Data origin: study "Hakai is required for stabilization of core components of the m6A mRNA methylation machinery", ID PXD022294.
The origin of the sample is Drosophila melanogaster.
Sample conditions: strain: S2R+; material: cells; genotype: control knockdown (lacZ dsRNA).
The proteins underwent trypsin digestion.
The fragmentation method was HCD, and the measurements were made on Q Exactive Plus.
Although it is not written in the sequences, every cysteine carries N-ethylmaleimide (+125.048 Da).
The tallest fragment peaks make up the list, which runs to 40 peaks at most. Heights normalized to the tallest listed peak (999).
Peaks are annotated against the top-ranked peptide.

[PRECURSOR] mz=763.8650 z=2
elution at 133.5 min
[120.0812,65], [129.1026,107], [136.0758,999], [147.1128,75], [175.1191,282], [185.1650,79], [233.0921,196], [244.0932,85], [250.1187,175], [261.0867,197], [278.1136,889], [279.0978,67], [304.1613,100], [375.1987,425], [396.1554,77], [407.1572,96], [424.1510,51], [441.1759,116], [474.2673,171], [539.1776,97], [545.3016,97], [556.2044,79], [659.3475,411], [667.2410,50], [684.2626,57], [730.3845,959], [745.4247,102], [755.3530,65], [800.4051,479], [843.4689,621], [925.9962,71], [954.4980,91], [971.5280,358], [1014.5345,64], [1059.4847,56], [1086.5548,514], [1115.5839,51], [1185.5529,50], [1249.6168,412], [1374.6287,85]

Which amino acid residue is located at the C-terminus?
Arginine [R].

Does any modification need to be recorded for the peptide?
The answer is no.

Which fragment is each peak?
  175.1191 y1 +R
  304.1613 y2 +E
  375.1987 y3 +A
  474.2673 y4 +V
  545.3016 y5 +A
  659.3475 y6 +N
  730.3845 y7 +A
  843.4689 y8 +L
  971.5280 y9 +Q
  1086.5548 y10 +D
  1249.6168 y11 +Y
  278.1136 b2 +YN
  441.1759 b3 +Y
  556.2044 b4 +D
  684.2626 b5 +Q
  954.4980 y9-NH3
  261.0867 b2-NH3
  424.1510 b3-NH3
  539.1776 b4-NH3
  667.2410 b5-NH3
  250.1187 a2
  755.3530 precursor-NH3²⁺
  244.0932 int. DQ
  279.0978 int. YD
  407.1572 int. YDQ
  136.0758 Y immonium

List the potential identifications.
YNYDQLANAVAER
Confidence: 0.99